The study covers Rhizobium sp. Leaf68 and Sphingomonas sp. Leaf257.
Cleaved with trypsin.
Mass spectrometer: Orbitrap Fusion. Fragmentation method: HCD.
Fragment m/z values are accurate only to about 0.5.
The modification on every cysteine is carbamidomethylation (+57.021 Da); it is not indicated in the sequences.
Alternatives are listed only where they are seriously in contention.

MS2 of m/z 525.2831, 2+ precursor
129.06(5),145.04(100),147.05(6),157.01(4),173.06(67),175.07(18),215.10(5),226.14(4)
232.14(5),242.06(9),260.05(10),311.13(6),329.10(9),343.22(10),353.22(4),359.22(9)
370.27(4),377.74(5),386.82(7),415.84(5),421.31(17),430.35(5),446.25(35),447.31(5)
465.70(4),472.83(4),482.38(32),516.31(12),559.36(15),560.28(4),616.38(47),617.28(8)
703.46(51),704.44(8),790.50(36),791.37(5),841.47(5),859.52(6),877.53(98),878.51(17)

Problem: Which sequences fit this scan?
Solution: TASSSGLSALR
Probability correct: 0.99

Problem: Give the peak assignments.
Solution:
ion	m/z
a2	145.04
y9	877.53
b2	173.06
y7	703.46
y6	616.38
y8	790.50
y4	446.25
y1	175.07
y9 M+1	878.51
y5	559.36
parent-H2O++	516.31
y7-H2O++	343.22
b3	260.05
b4-H2O	329.10
y3	359.22
b3-H2O	242.06
y6 M+1	617.28
y7 M+1	704.44
y8-H2O++	386.82
y9-H2O	859.52
y9-H2O++	430.35
y4 M+1	447.31
y8 M+1	791.37
a3	232.14
y1-H2O	157.01
y10-H2O++	465.70
y5 M+1	560.28

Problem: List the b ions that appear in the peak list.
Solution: b2 and b3.

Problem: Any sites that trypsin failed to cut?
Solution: No site was missed.